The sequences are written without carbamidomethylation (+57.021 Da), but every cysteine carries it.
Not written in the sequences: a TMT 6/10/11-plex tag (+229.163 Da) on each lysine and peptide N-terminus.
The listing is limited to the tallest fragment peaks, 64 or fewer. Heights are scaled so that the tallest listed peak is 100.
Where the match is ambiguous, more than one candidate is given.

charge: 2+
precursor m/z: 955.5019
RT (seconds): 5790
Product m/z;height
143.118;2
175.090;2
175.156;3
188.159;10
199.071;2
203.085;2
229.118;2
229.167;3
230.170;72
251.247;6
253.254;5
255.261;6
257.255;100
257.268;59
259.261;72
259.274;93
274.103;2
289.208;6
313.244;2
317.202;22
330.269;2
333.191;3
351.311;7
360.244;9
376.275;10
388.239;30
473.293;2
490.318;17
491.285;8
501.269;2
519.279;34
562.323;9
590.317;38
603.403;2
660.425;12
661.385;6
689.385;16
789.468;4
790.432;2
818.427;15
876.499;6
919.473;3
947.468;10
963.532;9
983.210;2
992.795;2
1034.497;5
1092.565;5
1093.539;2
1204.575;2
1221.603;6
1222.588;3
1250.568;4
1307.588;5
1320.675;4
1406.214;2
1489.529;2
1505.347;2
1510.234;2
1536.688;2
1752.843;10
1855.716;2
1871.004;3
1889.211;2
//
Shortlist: unassigned
Precursor neutral mass: 1908.989 Da

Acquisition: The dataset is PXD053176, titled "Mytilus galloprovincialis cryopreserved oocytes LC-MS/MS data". The sample is from Mytilus galloprovincialis. The sample: material: oocytes; multiplexed conditions: seawater control, DMSO 1.5 M, ethylene glycol 1.5 M, each cryoprotectant with flash freezing or monitored slow freezing; fraction: 2. Enzymatic digestion was performed using trypsin. The instrument was LTQ Orbitrap Elite.